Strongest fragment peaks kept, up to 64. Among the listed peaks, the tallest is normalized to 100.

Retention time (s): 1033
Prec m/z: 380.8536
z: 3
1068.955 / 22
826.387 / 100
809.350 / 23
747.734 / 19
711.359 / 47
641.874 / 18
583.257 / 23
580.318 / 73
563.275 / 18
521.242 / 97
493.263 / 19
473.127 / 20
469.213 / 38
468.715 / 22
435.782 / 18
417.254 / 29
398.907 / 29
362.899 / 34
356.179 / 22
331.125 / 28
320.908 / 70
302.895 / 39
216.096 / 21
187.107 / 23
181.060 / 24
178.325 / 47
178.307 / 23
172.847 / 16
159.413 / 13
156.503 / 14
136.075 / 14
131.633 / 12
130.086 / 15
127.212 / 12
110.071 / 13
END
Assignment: VSQDMYNRK
Probability: 0.99
Next best: none in contention
Bonds covered: 6 of 8 | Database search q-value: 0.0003 | Observed mass: 1139.539 Da
Matched peaks:
ion	m/z
y1-NH3+	130.086
immonium Y	136.075
b2+	187.107
int SQ	216.096
int SQD	331.125
y5++	356.179
y3+	417.254
y7-H2O++	468.715
y7-NH3++	469.213
y8++	521.242
y4+	580.318
y5+	711.359
y6+	826.387

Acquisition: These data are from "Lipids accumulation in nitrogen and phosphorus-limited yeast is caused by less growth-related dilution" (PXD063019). The study's record names Yarrowia lipolytica and Rhodotorula toruloides. Recorded for this sample: strain: IFO0880; material: cells; method: label-free data-dependent acquisition, Orbitrap Fusion Lumos. The enzyme used for digestion was trypsin. Frag. method: HCD.